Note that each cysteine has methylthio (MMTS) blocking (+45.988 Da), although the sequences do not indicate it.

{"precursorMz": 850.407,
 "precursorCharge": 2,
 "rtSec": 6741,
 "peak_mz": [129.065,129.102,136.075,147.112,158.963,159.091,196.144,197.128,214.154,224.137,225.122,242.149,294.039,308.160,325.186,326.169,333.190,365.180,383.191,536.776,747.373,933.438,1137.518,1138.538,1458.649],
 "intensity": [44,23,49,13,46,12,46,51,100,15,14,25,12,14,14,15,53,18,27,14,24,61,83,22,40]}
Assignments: 147.112 -> y1, 333.190 -> y2, 747.373 -> y6, 933.438 -> y8, 1137.518 -> y10, 1458.649 -> y13, 242.149 -> b2, 129.102 -> y1-H2O, 224.137 -> b2-H2O, 225.122 -> b2-NH3, 325.186 -> b3-H2O, 326.169 -> b3-NH3, 383.191 -> b4-NH3, 214.154 -> a2, 136.075 -> Y immonium, 159.091 -> W immonium
Putative peptide: QITGYGFADSNNVWK [fairly confident, 90%]
Molecular formula: C77H110N20O24 | Cleavages seen: 6 of 14 | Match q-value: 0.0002 | From protein: Dolichyl-phosphate-mannose--protein mannosyltransferase 6 (PMT6, P42934) | Observed mass: 1698.799 Da | Residues whose order the peaks leave open: Q1-I2, T3-Y5, G6-F7, A8-D9, S10-V13

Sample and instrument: Sample from Saccharomyces cerevisiae. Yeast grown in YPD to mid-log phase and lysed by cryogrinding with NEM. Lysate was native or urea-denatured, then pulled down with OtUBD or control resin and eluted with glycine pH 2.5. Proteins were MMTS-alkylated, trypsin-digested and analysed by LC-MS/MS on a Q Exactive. Experimental condition: material: whole cell lysate, affinity pulldown eluate; medium: YPD; time: mid-exponential phase. Digestion: trypsin. Instrument used: Q Exactive.